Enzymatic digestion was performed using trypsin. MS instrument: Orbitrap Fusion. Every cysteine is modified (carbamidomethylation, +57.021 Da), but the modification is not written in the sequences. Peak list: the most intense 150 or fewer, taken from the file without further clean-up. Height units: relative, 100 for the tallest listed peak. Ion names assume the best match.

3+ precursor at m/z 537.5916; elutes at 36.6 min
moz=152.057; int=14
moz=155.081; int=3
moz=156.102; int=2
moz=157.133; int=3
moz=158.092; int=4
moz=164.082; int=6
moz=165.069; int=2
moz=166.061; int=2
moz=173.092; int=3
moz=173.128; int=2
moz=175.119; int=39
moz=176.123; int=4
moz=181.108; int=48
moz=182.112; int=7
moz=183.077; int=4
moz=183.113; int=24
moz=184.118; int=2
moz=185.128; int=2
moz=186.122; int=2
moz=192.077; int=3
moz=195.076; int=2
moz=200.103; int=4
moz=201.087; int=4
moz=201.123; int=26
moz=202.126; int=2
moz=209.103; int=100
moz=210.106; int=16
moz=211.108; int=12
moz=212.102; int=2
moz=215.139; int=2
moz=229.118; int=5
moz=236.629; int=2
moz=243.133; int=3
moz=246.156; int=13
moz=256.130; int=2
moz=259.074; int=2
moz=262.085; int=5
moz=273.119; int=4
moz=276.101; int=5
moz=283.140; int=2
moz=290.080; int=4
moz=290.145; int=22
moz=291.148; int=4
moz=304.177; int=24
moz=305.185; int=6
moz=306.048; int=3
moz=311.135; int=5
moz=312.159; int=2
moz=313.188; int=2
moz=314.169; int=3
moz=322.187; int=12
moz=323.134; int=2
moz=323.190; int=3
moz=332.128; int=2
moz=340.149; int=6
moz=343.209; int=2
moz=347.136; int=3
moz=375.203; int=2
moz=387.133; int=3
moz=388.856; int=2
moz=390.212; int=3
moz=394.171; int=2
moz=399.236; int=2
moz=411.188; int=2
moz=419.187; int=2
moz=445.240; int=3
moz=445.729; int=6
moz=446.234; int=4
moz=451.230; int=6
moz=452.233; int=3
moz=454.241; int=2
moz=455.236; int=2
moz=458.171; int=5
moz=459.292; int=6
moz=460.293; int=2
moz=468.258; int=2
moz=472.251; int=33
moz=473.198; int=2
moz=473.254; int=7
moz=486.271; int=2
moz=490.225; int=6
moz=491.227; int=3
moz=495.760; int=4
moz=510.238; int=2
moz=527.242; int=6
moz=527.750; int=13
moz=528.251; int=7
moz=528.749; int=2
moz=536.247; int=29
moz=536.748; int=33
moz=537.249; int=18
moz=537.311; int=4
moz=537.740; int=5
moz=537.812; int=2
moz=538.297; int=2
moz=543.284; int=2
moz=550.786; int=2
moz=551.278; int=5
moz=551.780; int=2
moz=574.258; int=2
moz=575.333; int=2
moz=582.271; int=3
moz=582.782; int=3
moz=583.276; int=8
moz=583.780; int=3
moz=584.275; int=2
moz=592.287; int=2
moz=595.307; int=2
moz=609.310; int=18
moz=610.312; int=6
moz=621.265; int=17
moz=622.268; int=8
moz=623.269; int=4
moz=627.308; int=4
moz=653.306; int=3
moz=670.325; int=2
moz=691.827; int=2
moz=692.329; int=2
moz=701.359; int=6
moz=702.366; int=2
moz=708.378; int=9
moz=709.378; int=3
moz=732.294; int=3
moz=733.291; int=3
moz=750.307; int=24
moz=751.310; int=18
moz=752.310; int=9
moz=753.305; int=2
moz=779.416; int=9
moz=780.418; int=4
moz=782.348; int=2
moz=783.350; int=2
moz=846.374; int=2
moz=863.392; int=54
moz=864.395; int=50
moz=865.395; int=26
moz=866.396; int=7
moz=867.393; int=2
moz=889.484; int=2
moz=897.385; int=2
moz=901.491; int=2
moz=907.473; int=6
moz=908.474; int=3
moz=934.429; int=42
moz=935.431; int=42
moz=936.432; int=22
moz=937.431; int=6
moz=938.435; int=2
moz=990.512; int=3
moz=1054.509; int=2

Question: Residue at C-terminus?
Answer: It is arginine (R).

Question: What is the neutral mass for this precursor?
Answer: 1609.753 Da; that is (m/z − 1.00728) times 3.

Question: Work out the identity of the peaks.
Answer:
ion	m/z
y1-17	158.092
y1	175.119
y1 isotope	176.123
a2	201.123
a2 isotope	202.126
b2	229.118
y4^2	236.629
y2	246.156
b3-18	340.149
int AQM[+15.9949]	347.136
y7^2	390.212
b4-18	411.188
y8-18^2	445.240
y8-17^2	445.729
y8-17^2 isotope	446.234
y8^2	454.241
y4	472.251
y4 isotope	473.254
y10-18^2	582.782
y10-17^2	583.276
y10-17^2 isotope	583.780
y5-17	592.287
y11-64^2	595.307
y5	609.310
y5 isotope	610.312
y11^2	627.308
y12^2	691.827
y12^2 isotope	692.329
y6	708.378
y6 isotope	709.378
y7	779.416
y7 isotope	780.418
y8	907.473
y8 isotope	908.474
y9-64	990.512
y9	1054.509

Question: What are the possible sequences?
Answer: EVEAQM[+15.9949]QAVHPEAR
ID confidence: confident
Likely also present: HAIEMAEDR, 2+, precursor 536.25. Ions: b2 209.103, y2 290.145, b3 322.187, y3 419.187, b4 451.230, y4 490.225, b5 582.271, y5 621.265, b6 653.306, y6 750.307, b7 782.348, y7 863.392, y8 934.429